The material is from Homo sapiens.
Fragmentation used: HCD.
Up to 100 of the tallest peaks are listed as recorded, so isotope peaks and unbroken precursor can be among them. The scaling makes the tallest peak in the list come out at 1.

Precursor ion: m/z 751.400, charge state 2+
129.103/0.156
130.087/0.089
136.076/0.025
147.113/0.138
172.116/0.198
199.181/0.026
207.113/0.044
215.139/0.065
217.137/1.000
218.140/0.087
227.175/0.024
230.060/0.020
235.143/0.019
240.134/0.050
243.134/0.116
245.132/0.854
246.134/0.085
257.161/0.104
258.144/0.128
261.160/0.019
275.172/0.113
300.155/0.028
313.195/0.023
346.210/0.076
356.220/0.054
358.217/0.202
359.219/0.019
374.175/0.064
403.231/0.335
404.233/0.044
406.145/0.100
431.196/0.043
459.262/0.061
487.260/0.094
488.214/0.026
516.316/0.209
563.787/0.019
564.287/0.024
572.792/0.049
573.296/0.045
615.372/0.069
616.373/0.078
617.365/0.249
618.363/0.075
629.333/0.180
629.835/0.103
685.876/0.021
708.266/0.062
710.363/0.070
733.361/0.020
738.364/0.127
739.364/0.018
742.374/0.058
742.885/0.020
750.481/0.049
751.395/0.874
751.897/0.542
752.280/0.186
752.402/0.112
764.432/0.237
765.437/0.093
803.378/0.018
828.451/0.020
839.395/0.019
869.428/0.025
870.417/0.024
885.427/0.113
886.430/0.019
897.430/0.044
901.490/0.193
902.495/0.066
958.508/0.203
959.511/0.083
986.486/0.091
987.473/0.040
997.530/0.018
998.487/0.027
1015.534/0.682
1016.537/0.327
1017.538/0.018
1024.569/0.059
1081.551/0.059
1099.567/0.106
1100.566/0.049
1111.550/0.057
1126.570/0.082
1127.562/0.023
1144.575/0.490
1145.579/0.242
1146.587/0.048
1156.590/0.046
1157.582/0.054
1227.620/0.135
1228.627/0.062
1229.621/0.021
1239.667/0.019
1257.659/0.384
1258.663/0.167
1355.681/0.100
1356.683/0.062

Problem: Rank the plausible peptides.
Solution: MIIEGGHFTLGAQK
P(correct): 99%

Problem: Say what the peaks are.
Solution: y1 147.113, y2 275.172, y3 346.210, y4 403.231, y5 516.316, y6 617.365, y7 764.432, y8 901.490, y9 958.508, y10 1015.534, y11 1144.575, y11^2 572.792, y12 1257.659, y12^2 629.333, y13^2 685.876, b2 245.132, b3 358.217, b4 487.260, b7 738.364, b8 885.427, b9 986.486, b10 1099.567, b11 1156.590, b12 1227.620, b13 1355.681, y1-H2O 129.103, y1-NH3 130.087, y2-H2O 257.161, y2-NH3 258.144, y10-H2O 997.530, y11-H2O 1126.570, y11-H2O^2 563.787, b10-H2O 1081.551, a2 217.137, a4 459.262, a7 710.363, prec-NH3^2 742.885, prec^2 751.395, int. II-CO 199.181, int. TL 215.139, int. II 227.175, int. IE 243.134, int. IEG 300.155, int. IIE 356.220, a2+i 218.140, b2+i 246.134, b3+i 359.219, y4+i 404.233, y11-H2O^2+i 564.287, y11^2+i 573.296, y6+i 618.363, y12^2+i 629.835, b7+i 739.364, prec^2+i 751.897, prec^2+2i 752.402, y7+i 765.437, b8+i 886.430, y8+i 902.495, y9+i 959.511, y10+i 1016.537, y10+2i 1017.538, b10+i 1100.566, y11+i 1145.579, y11+2i 1146.587, b12+i 1228.627, b12+2i 1229.621, y12+i 1258.663, b13+i 1356.683

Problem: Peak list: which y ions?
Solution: y1, y2, y3, y4, y5, y6, y7, y8, y9, y10, y11, y12 and y13.

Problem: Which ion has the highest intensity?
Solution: That's a2 at m/z 217.137, in other words the first 2 residues (MI), charge 1+, minus CO.

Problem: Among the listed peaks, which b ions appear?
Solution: b2, b3, b4, b7, b8, b9, b10, b11, b12 and b13.

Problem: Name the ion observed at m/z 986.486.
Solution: m/z 986.486 is assigned as b9, that is, the first 9 residues (MIIEGGHFT), charge 1+.